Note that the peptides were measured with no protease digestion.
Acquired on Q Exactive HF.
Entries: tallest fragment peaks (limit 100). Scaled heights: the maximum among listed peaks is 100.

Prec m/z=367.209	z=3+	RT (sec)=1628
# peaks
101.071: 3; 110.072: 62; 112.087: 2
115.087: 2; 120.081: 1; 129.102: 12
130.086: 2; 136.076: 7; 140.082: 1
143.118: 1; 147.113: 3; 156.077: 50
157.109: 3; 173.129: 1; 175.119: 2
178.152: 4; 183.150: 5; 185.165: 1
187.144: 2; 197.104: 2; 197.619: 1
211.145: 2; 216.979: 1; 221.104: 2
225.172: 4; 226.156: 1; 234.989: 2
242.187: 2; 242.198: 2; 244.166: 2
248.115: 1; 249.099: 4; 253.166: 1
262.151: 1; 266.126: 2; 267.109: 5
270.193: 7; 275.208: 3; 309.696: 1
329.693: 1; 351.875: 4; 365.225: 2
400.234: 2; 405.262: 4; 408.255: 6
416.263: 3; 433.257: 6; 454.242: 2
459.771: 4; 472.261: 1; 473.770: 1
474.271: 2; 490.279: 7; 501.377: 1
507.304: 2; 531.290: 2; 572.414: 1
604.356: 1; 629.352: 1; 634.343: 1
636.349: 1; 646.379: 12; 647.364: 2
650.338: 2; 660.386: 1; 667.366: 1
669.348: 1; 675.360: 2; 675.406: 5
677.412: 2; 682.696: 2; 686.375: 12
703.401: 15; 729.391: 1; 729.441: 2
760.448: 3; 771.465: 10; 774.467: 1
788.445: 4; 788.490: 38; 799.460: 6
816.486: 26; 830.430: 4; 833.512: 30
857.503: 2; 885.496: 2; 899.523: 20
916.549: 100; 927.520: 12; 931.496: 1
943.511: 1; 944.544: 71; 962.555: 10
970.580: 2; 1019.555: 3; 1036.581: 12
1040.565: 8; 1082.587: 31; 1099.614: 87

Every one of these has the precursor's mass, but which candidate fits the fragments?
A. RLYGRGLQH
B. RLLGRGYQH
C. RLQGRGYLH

Choice A (RLYGRGLQH). The counts of b and y ions that match are 13 for A, 7 for B and 6 for C.

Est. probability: 99%
Annotated peaks: imm(Q) at 101.071; imm(H) at 110.072; imm(R-NH3) at 112.087; imm(Y) at 136.076; y1 at 156.077; a2 at 242.198; b2-NH3 at 253.166; y2-H2O at 266.126; y2-NH3 at 267.109; b2 at 270.193; b7-NH3(2+) at 400.234; a3 at 405.262; b3 at 433.257; y4 at 454.242; y8(2+) at 472.261; b4 at 490.279; b5-NH3 at 629.352; b5 at 646.379; y6-NH3 at 650.338; y6 at 667.366; a6 at 675.406; b6-NH3 at 686.375; b6 at 703.401; a7 at 788.490; b7-NH3 at 799.460; b7 at 816.486; y7 at 830.430; a8 at 916.549; b8-NH3 at 927.520; y8 at 943.511; b8 at 944.544; precursor at 1099.614